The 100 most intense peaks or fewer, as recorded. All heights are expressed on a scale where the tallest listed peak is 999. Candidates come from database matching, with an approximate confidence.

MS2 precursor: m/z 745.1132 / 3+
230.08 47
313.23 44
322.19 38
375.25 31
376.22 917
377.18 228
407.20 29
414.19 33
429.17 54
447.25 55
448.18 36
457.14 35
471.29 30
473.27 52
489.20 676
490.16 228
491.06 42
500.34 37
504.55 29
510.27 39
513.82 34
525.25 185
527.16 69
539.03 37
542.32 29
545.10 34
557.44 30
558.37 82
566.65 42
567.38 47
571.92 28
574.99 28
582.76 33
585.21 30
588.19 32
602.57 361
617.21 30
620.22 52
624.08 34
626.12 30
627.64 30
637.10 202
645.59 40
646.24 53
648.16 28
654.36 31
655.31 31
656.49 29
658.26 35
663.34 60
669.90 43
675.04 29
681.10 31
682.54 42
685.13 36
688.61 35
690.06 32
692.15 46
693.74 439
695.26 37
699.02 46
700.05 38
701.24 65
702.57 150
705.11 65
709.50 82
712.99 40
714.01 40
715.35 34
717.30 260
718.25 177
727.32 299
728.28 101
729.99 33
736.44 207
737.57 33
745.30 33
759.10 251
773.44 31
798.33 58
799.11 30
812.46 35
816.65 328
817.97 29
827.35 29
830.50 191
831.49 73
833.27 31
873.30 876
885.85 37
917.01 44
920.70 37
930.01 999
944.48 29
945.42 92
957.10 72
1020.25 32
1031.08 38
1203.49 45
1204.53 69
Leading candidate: (tmt)-VQTFGAEGLASLLDILK(tmt) (confident, 99%)
Modifications: a TMT 6/10/11-plex tag on the N-terminus and a TMT 6/10/11-plex tag on K17 | Mass error: +1.9 ppm | Cleavages seen: 9 of 16 | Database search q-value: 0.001 | Protein match: Protein diaphanous homolog 1 (DIAPH1, O60610) | Protein's organism: Homo sapiens | Order not fixed by the main ion series: V1-Q2, F4-G5, A6-A10, S11-L12
Identified fragments:
930.01: b16(2+)
376.22: y1
873.30: b15(2+)
489.20: y2
693.74: b12-18(2+)
602.57: b10(2+) or y3
816.65: b14(2+)
727.32: y12-18(2+)
717.30: y4
759.10: b13(2+)
490.16: y2 M+1
377.18: y1 M+1
736.44: y12(2+)
830.50: y5
702.57: b12(2+)
945.42: b7-17
558.37: b3
831.49: y5 M+1
1203.49: b10
457.14: b2

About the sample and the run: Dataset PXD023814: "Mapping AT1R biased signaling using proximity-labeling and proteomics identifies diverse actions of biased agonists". The sample was taken from Homo sapiens. Doxycycline-induced AT1R-APEX cells, biotin-phenol/H2O2 labeling, TCA precipitation, streptavidin enrichment, LysC/trypsin on-bead digestion, SL-TMT labeling and pooling, Sep-Pak C18; Orbitrap Fusion / Fusion Lumos LC-MS/MS. Proteins were subjected to digestion with trypsin. Fragmentation type: CID. The fragment scans are low resolution (about ±0.5 m/z).